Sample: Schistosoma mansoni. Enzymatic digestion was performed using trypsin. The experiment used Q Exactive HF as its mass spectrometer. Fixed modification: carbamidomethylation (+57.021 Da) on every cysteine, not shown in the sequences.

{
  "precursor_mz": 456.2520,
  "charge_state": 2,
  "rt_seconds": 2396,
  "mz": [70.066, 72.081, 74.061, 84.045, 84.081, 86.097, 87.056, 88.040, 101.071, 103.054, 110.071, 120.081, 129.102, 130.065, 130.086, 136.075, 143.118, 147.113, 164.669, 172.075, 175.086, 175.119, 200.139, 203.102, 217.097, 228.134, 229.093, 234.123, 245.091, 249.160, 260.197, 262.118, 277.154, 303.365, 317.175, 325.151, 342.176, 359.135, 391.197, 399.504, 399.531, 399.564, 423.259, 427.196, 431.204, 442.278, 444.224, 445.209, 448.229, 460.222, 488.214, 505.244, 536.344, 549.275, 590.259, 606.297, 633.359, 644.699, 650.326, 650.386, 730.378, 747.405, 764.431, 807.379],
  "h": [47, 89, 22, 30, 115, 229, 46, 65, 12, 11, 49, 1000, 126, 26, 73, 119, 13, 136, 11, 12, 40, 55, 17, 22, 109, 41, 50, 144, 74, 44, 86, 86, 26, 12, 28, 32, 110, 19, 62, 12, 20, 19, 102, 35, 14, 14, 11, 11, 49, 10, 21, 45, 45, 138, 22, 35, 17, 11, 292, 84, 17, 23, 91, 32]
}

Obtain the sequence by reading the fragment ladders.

The precursor at m/z 456.2520 with charge 2+ has a neutral mass of 910.489 Da.

y ladder, read from the C-terminal end, beginning with water plus a proton (19.018):
y1 147.113: +128.095 = K
y2 260.197: +113.084 = L/I
y3 423.259: +163.062 = Y
y4 536.344: +113.085 = L/I
y5 650.386: +114.042 = N
y6 764.431: +114.045 = N
End of the y ladder to MH+: 147.07 = F

The spectrum matches FNNLYIK, whose calculated mass is 910.491 Da. Telling L from I takes more than these masses.

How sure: almost certain
Labelled peaks: immonium K-NH3 (84.081) | immonium L/I (86.097) | immonium N (87.056) | immonium F (120.081) | y1-H2O (129.102) | y1-NH3 (130.086) | immonium Y (136.075) | y1 (147.113) | internal-NL-CO (200.139) | internal-NL (228.134) | internal-NN (229.093) | a2 (234.123) | b2-NH3 (245.091) | internal-LY-CO (249.160) | y2 (260.197) | b2 (262.118) | internal-LY (277.154) | internal-NNL (342.176) | b3-NH3 (359.135) | internal-NLY (391.197) | y3 (423.259) | y4 (536.344) | y5-NH3 (633.359) | y5 (650.386) | y6-NH3 (747.405) | y6 (764.431)